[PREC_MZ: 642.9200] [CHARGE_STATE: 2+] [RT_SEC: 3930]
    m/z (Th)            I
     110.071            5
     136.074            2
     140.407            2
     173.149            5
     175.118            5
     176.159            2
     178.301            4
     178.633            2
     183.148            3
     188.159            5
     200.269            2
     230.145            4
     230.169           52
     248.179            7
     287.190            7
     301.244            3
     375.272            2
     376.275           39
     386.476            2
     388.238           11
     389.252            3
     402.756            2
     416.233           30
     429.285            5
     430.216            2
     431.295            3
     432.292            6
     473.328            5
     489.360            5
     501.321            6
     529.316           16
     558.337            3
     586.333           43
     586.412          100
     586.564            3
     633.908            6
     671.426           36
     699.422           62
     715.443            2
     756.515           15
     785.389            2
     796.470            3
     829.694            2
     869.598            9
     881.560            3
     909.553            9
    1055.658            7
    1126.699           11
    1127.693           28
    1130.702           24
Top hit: [+229.1629]-GELGIPLK[+229.1629] (99%)
PTMs: a TMT 6/10/11-plex tag on the N-terminus and a TMT 6/10/11-plex tag on K8; Elemental formula: C54[13C]8H107N11[15N]2O15; Calculated monoisotopic mass: 1283.8219 Da; Precursor error: +2.8 ppm; Share of listed intensity explained: 74%; Source protein: Chromatin assembly factor 1 subunit B (Chaf1b, Q9D0N7); Organism: Mus musculus; Observed mass: 1283.825 Da
Peak annotations:
whole tag: 230.17
b1: 287.19
y1: 376.28
a2: 388.24
b2: 416.23
y2: 489.36
a3: 501.32
b3: 529.32
b4: 586.33
y3: 586.41
p-18^2: 633.91
a5: 671.43
b5: 699.42
y5: 756.52
b6: 796.47
y6: 869.60
a7: 881.56
b7: 909.55

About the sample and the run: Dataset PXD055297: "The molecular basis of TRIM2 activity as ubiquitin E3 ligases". Organisms in this study: Homo sapiens and Mus musculus. Digestion enzyme: trypsin. The spectra were recorded with HCD fragmentation.